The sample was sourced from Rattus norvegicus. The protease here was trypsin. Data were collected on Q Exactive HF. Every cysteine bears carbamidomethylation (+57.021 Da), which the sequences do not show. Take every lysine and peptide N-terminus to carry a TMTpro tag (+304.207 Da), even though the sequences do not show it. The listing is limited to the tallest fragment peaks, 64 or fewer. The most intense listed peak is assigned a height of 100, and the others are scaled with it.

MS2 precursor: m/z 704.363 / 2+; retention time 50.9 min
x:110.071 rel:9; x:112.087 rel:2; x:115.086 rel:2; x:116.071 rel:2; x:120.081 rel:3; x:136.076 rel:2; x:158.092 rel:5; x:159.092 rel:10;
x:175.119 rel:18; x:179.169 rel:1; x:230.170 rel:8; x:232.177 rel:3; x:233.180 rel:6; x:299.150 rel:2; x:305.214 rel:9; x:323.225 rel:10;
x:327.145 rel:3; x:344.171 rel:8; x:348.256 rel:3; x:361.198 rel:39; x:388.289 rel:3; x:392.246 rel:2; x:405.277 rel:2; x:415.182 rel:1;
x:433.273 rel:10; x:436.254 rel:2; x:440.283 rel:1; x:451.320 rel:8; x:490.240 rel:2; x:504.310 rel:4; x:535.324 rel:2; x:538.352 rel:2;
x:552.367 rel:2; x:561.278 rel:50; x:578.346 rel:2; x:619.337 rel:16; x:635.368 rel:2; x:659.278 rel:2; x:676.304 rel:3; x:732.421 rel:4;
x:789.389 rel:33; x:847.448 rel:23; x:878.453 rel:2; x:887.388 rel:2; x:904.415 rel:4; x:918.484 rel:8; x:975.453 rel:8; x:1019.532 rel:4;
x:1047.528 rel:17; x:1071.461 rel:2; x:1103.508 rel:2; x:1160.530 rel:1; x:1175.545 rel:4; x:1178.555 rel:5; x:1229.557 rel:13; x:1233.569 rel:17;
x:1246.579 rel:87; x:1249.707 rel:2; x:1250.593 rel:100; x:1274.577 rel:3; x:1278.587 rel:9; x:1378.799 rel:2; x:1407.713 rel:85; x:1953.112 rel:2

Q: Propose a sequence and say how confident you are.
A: QADLDAEWR
How sure: 99%

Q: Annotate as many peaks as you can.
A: 112.087 (R-NH3 immonium) | 158.092 (y1-NH3) | 159.092 (W immonium) | 175.119 (y1) | 305.214 (whole tag) | 344.171 (y2-NH3) | 361.198 (y2) | 405.277 (a1) | 415.182 (internal-ADLD) | 433.273 (b1) | 490.240 (y3) | 504.310 (b2) | 561.278 (y4) | 619.337 (b3) | 659.278 (y5-NH3) | 676.304 (y5) | 732.421 (b4) | 789.389 (y6) | 847.448 (b5) | 887.388 (y7-NH3) | 904.415 (y7) | 918.484 (b6) | 975.453 (y8) | 1019.532 (a7) | 1047.528 (b7) | 1407.713 (p)

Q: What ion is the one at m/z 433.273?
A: The ion at m/z 433.273 is b1, corresponding to the first residue (Q), charge 1+.

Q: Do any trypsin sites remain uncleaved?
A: Missed sites: 0.

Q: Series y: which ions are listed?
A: y1, y2, y3, y4, y5, y6, y7 and y8.

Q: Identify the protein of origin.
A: Glypican-1 (Gpc1, P35053), residues 283 to 291.